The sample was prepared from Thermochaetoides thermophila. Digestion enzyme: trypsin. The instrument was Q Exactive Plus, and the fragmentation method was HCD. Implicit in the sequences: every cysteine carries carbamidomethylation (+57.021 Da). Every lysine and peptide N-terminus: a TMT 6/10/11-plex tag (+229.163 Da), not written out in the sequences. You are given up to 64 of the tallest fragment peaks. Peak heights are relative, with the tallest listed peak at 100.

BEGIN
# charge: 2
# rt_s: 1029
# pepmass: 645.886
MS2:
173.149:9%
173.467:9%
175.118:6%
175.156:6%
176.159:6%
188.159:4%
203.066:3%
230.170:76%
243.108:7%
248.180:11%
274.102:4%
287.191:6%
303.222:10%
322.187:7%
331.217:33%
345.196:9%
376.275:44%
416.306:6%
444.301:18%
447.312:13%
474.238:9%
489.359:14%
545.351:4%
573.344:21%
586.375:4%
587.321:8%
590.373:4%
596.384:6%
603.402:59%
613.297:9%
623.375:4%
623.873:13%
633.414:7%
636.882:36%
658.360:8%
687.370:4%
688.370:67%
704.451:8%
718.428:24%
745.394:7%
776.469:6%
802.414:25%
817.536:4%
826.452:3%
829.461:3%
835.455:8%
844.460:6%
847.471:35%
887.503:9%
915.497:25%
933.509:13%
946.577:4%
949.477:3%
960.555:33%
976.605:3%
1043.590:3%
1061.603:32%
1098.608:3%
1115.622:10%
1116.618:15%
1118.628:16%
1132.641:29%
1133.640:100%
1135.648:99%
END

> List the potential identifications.
DELASVAK
Probability correct: 95%
Could also be: none

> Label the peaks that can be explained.
230.170 intact tag
345.196 b1
376.275 y1
447.312 y2
474.238 b2
587.321 b3
633.414 y4
636.882 precursor-H2O++
658.360 b4
704.451 y5
745.394 b5
817.536 y6
826.452 b6-H2O
844.460 b6
887.503 a7
915.497 b7
946.577 y7
Further peaks fit a co-eluting peptide: TIEDNLK [z=2] - b2 444.301, y2 489.359, b3 573.344, y3 603.402, b4 688.370, y4 718.428, b5 802.414, y5 847.471, y6 960.555